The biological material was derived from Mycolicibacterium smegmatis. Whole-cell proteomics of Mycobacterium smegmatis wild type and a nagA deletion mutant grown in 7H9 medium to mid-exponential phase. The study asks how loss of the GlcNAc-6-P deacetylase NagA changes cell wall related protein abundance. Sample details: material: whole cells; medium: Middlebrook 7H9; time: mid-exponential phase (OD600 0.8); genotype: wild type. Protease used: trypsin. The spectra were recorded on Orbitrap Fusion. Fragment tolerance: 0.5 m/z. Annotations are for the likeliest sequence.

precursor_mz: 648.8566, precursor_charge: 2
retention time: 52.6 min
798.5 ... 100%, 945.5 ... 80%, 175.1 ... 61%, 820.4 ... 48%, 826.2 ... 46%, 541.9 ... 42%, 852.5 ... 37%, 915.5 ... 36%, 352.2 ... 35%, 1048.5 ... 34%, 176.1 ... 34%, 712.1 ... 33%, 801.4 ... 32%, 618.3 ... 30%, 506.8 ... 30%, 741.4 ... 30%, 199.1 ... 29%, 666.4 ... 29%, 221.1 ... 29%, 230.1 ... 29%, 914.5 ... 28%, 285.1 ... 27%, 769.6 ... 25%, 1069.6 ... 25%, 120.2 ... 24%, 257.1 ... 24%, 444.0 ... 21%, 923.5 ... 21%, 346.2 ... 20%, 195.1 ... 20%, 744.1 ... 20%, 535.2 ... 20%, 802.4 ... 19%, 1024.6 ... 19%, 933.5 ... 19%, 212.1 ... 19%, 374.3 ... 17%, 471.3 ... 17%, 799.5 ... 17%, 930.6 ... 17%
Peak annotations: y1 +R (175.1), y7 (741.4), y8 +G (798.5), y9 +F (945.5), y10++ +H (541.9), b3 +LTH (352.2), a4 (471.3), imm. F (120.2), y8 13C (799.5)
Rank 1: LTHFGPAGLLDR [0.90]
Chemical formula: C59H93N17O16
Theoretical neutral mass: 1295.6986 Da
Mass error: +0.0 ppm
Intensity explained: 33%
Bond coverage: 5 of 11
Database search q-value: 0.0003